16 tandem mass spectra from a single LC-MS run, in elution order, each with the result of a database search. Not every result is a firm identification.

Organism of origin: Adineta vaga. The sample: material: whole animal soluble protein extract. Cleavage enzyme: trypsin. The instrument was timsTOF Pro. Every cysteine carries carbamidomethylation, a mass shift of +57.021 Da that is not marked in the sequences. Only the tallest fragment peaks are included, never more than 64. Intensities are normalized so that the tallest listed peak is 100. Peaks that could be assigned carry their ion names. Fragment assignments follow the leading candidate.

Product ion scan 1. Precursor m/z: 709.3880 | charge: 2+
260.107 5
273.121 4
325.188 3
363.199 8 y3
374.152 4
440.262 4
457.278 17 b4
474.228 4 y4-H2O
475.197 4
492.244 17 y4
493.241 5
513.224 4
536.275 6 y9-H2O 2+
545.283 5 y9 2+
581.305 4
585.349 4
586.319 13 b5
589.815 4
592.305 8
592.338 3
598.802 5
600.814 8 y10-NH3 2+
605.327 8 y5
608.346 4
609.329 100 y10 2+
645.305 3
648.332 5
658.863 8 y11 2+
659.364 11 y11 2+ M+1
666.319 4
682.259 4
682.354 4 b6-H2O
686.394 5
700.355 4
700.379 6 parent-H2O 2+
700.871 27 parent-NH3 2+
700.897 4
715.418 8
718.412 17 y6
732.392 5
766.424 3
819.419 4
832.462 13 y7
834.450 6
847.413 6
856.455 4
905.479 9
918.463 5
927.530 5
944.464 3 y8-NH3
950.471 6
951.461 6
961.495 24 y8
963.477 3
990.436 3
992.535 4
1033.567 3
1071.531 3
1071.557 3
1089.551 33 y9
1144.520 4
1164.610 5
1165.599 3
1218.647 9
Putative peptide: TVKQENLIESTR
ID confidence: 99%
Mass error: +3.0 ppm | Share of listed intensity explained: 62% | Cleavages seen: 9 of 11 | Residues whose order the peaks leave open: S10-R12

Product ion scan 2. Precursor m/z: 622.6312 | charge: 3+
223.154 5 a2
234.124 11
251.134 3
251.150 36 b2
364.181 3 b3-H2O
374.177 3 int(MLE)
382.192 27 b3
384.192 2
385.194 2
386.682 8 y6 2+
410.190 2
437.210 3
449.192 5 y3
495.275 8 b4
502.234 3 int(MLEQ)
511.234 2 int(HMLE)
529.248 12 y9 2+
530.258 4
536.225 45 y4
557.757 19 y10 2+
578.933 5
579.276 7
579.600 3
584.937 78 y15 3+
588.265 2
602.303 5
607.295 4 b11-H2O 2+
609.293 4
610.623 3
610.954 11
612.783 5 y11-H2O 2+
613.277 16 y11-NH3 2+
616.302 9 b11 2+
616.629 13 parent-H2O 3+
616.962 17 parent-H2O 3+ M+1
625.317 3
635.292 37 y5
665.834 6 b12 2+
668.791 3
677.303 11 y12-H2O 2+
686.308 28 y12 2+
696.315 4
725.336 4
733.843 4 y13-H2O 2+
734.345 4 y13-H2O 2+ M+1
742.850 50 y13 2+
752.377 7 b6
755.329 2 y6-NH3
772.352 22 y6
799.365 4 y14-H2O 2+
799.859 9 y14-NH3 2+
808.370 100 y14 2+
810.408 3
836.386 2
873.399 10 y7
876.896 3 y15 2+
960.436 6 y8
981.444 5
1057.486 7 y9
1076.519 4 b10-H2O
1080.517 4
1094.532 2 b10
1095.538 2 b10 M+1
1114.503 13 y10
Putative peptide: LHMLEQGPSTHVSCNR
ID confidence: 99%
Mass error: +2.4 ppm | Share of listed intensity explained: 87% | Cleavages seen: 12 of 15 | Residues whose order the peaks leave open: E5-Q6, C14-R16

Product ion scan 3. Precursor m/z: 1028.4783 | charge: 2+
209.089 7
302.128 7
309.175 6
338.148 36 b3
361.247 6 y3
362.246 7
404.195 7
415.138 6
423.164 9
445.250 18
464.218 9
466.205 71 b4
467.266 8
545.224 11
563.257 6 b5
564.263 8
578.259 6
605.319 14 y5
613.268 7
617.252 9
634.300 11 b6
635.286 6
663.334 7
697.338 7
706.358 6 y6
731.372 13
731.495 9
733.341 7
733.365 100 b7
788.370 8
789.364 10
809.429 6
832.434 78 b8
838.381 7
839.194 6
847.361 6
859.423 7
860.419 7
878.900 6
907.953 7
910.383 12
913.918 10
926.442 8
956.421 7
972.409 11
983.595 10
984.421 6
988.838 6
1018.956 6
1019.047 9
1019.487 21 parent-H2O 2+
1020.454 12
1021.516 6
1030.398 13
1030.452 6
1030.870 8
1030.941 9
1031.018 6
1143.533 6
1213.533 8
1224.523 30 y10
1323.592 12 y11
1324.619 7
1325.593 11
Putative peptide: AHEQPAVVPCCTTDETLK
ID confidence: 99%
Mass error: +0.9 ppm | Share of listed intensity explained: 48% | Cleavages seen: 9 of 17 | Residues whose order the peaks leave open: A1-E3, P9-T12, D14-E15, T16-K18

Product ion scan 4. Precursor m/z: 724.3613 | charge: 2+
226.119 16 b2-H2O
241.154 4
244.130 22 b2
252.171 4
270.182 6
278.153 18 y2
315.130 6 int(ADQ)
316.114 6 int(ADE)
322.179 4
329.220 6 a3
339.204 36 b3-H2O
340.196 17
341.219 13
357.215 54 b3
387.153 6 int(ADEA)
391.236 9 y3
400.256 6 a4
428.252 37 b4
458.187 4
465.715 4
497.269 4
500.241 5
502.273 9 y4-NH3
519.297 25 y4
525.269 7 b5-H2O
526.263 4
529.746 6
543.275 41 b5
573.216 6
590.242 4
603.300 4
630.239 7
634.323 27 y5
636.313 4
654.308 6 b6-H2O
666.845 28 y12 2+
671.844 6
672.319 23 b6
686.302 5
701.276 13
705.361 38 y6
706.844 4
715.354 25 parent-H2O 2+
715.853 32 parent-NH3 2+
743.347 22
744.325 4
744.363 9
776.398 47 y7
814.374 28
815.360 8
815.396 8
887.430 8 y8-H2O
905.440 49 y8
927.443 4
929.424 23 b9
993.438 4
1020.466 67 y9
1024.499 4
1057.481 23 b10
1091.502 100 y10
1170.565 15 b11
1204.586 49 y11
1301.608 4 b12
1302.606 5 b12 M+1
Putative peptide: DKLADEAADQIMK
ID confidence: 99%
Mass error: +3.9 ppm | Share of listed intensity explained: 80% | Cleavages seen: 12 of 12 | Residues whose order the peaks leave open: none

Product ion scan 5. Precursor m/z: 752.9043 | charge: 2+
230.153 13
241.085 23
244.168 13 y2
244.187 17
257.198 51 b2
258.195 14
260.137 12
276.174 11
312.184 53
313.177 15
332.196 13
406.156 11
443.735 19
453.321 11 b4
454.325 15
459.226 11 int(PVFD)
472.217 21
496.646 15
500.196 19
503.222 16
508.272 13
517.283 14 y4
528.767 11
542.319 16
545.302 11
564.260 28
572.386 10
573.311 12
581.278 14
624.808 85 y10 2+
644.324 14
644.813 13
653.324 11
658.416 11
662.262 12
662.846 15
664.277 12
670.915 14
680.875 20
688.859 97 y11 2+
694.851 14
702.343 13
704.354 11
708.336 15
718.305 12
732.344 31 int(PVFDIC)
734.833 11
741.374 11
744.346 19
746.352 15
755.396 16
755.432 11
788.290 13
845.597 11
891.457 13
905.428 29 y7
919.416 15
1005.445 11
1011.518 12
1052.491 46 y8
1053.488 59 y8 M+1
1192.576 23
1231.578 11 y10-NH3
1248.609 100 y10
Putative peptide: KKPVFDICWSPK
ID confidence: 99%
Mass error: +2.2 ppm | Share of listed intensity explained: 42% | Cleavages seen: 6 of 11 | Residues whose order the peaks leave open: P3-V4, D6-C8, W9-S10, P11-K12

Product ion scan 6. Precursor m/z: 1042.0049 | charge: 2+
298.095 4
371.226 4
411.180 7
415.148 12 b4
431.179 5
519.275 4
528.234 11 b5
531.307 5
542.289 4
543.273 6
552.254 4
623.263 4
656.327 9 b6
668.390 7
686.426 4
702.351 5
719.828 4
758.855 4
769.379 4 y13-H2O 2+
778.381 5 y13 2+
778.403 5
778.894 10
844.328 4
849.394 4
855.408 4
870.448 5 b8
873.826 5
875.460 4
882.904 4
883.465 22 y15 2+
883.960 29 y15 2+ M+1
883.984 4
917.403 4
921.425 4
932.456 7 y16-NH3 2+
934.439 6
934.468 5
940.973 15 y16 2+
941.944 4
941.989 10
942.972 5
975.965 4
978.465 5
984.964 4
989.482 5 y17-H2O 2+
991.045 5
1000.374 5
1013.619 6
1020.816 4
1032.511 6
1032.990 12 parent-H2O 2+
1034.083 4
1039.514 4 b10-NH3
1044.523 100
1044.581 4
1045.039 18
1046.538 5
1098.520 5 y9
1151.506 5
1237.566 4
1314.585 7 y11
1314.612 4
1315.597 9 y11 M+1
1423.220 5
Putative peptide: SDDPLKLTDAELNEEHTR
ID confidence: 90%
Mass error: +4.2 ppm | Share of listed intensity explained: 32% | Cleavages seen: 8 of 17 | Residues whose order the peaks leave open: S1-D2, A10-R18

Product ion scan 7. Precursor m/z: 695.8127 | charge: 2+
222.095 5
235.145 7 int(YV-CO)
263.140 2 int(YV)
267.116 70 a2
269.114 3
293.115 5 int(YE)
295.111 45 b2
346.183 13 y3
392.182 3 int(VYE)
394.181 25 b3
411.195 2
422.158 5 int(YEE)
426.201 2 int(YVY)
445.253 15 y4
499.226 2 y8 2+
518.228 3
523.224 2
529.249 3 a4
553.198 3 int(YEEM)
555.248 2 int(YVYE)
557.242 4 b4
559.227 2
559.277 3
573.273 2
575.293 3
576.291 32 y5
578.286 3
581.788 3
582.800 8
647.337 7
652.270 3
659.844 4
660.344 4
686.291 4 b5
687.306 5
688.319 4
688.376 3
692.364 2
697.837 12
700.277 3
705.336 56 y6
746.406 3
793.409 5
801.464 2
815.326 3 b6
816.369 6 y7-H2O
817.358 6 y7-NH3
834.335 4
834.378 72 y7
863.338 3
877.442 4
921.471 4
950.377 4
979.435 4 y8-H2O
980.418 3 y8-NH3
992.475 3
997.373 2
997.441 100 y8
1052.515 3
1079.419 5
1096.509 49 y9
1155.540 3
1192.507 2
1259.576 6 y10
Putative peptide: MYVYEEMVNGR
ID confidence: 99%
Mass error: +3.7 ppm | Share of listed intensity explained: 80% | Cleavages seen: 8 of 10 | Residues whose order the peaks leave open: N9-R11

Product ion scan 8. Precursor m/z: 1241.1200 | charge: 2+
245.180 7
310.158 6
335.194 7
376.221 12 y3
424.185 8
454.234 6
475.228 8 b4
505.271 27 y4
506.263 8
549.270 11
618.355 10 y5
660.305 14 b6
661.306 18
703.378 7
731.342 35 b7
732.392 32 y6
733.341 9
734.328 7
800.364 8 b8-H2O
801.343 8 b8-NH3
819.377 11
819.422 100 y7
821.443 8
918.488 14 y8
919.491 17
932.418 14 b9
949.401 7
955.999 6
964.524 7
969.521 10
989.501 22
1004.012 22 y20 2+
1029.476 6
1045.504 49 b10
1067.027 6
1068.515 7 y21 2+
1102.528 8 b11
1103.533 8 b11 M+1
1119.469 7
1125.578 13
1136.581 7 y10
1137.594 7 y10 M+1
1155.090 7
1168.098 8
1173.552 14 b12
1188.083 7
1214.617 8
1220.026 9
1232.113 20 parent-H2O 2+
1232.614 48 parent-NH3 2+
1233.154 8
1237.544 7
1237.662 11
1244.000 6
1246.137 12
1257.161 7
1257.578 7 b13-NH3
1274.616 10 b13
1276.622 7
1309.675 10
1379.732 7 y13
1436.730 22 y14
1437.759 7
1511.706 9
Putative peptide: MTLEGQASNIGATAFAVSNIETQK
ID confidence: 99%
Mass error: +1.5 ppm | Share of listed intensity explained: 61% | Cleavages seen: 16 of 23 | Residues whose order the peaks leave open: M1-L3, G5-Q6, S8-N9, F15-A16, T22-K24

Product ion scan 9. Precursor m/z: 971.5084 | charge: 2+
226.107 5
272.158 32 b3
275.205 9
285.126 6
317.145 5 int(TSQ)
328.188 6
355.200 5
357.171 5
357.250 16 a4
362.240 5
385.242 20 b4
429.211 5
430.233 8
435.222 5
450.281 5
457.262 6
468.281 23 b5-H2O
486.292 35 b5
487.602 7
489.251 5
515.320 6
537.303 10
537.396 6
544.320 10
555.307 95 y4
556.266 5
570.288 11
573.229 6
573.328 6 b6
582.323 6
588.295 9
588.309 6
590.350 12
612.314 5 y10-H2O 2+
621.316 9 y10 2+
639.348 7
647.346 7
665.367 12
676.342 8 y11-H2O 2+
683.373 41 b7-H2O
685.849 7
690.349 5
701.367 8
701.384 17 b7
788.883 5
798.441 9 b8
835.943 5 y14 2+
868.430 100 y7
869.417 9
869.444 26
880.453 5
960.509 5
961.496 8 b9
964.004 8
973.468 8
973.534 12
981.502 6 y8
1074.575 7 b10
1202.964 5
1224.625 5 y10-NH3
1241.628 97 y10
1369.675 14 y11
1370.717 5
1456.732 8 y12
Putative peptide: SALITSQPYLPTDPWPR
ID confidence: 50%
Competing matches: SALLTSQPYLPTDPWPR, 50%
Mass alone cannot separate the I and L versions.

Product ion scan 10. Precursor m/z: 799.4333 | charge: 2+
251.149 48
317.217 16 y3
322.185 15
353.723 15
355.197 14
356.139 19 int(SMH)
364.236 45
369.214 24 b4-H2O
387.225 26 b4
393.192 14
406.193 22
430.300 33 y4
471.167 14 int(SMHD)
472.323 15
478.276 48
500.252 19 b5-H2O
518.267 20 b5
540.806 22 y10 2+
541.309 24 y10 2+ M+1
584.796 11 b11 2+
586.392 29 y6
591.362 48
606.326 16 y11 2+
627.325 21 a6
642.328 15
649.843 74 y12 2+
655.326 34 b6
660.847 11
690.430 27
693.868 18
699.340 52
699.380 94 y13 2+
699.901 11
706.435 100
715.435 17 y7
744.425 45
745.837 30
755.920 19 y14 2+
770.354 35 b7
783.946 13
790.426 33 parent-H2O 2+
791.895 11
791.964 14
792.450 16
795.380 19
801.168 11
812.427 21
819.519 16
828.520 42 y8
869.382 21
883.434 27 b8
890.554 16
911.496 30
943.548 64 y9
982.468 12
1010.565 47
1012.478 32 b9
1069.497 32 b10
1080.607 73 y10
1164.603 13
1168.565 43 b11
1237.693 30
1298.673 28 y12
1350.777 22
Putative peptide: SLVSMHDLEGVLGLK
ID confidence: 99%
Mass error: -1.6 ppm | Share of listed intensity explained: 51% | Cleavages seen: 12 of 14 | Residues whose order the peaks leave open: G13-K15

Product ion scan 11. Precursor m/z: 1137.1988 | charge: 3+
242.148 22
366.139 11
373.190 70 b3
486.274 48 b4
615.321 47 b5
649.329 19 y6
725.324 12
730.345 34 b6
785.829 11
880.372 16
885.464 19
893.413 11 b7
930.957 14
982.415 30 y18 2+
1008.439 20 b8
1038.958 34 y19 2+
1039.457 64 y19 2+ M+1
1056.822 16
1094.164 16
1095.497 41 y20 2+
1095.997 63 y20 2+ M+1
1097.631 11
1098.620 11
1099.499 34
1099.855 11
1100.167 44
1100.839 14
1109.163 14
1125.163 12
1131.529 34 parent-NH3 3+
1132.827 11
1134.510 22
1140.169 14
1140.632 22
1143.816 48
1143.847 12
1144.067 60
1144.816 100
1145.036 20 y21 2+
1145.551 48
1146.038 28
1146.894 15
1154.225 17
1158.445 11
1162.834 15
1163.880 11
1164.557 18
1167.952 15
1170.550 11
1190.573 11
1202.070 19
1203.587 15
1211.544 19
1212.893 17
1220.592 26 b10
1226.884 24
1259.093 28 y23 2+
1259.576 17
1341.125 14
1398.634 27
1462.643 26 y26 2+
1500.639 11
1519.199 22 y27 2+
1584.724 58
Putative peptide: MQILEDYDLVILCDDSGSMNTPIHGTTTNR
ID confidence: 90%
Mass error: +3.2 ppm | Share of listed intensity explained: 39% | Cleavages seen: 11 of 29 | Residues whose order the peaks leave open: M1-I3, C13-H24, G25-R30

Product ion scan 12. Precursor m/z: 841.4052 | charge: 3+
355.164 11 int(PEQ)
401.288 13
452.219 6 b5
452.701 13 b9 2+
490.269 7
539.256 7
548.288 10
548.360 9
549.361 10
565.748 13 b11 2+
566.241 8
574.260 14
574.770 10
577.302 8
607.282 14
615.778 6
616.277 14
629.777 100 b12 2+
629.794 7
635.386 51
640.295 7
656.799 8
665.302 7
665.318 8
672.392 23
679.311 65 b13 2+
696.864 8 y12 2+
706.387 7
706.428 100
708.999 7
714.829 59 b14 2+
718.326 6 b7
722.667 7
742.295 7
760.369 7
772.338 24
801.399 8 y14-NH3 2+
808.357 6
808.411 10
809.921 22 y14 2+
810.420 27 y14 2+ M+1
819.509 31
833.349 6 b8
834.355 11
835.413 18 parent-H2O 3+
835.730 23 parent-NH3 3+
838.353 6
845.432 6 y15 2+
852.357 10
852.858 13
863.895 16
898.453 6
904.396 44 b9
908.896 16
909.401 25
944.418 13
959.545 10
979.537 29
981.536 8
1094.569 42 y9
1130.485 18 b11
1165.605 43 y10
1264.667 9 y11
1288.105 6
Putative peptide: SGHAVHEDAPEQVAECIASFLVR
ID confidence: 90%
Mass error: -3.2 ppm | Share of listed intensity explained: 47% | Cleavages seen: 8 of 22 | Residues whose order the peaks leave open: S1-V5, H6-E7, P10-E11, E15-R23

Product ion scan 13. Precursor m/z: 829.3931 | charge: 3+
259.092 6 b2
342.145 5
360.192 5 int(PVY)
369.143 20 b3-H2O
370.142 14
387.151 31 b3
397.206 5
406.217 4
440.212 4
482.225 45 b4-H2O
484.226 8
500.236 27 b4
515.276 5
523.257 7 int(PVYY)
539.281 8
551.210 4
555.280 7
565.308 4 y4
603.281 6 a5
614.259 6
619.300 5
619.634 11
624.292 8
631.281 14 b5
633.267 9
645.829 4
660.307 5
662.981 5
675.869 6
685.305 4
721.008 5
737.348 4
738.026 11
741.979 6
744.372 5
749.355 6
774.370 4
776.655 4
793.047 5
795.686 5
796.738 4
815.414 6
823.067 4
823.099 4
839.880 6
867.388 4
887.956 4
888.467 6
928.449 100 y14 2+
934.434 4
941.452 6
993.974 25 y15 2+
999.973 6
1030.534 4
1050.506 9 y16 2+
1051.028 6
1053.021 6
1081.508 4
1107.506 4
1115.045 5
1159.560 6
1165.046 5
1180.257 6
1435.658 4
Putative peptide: EEQLMPVYYHVQCMINYLR
ID confidence: 90%
Mass error: -0.7 ppm | Share of listed intensity explained: 51% | Cleavages seen: 5 of 18 | Residues whose order the peaks leave open: P6-I15, N16-R19

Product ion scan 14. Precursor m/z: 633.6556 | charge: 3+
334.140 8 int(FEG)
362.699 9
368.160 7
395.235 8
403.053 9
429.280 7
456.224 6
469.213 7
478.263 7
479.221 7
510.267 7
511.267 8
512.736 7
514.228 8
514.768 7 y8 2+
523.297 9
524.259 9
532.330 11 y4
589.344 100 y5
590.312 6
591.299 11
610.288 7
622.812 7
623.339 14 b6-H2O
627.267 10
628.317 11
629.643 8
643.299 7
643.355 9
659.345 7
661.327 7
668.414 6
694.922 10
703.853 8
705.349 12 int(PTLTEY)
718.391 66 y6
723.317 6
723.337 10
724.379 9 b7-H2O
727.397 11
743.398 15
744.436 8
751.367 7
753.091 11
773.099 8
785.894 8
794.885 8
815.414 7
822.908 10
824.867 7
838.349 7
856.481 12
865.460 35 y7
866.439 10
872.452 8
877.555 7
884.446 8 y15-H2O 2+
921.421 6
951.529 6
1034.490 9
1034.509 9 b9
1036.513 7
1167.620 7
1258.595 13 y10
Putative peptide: LTDPTLTEYFEGIFPR
ID confidence: 45%
Competing matches: LTDPTLTEYFEGLFPR, 45%
Mass alone cannot separate the I and L versions.

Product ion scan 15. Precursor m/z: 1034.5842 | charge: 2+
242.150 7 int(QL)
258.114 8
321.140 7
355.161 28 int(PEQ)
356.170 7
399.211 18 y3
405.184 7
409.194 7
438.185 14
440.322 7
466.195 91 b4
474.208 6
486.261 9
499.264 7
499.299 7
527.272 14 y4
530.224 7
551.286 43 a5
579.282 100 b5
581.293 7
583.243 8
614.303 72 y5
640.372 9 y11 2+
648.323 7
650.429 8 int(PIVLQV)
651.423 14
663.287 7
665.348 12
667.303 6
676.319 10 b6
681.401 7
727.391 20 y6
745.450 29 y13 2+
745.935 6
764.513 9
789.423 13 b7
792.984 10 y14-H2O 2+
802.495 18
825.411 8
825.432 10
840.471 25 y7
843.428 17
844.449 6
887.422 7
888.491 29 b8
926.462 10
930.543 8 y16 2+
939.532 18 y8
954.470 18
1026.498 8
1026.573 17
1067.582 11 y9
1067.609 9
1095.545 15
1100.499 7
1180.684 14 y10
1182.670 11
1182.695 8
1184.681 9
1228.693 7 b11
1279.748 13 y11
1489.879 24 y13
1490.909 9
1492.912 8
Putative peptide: [Gln->pyro-Glu]-QPEQLPIVLQVLLSQSHR
ID confidence: 99%
Mass error: +3.0 ppm | Share of listed intensity explained: 62% | Cleavages seen: 13 of 17 | Residues whose order the peaks leave open: Q1-P2, E3-Q4, S16-R18

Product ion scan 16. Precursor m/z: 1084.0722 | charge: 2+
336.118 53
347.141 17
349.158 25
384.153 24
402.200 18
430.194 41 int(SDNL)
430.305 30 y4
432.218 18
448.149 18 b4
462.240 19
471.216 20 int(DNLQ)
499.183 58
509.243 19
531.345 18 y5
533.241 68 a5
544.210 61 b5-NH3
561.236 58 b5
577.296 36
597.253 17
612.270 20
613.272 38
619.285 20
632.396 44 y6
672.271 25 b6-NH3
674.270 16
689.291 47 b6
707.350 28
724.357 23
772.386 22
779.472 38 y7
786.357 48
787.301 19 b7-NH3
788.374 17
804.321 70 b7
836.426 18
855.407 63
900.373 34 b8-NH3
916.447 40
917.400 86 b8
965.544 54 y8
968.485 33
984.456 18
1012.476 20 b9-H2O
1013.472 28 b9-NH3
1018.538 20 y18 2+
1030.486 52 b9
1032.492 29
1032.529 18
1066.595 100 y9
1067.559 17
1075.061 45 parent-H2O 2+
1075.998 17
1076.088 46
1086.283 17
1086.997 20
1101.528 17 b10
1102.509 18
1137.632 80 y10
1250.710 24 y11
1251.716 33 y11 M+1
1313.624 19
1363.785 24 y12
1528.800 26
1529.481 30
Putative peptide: MSDNLQDLLATWFTTGLLK
ID confidence: 90%
Mass error: +12.3 ppm | Share of listed intensity explained: 55% | Cleavages seen: 13 of 18 | Residues whose order the peaks leave open: S2-N4, G16-K19
Further peaks fit a co-eluting peptide: DGYYIGGQCAIIMFDVTSR, 2+, precursor 1083.50. Ions: 336.118 b3; 499.183 b4; 577.296 y5; 612.270 b5; 724.357 y6; 855.407 y7; 968.485 y8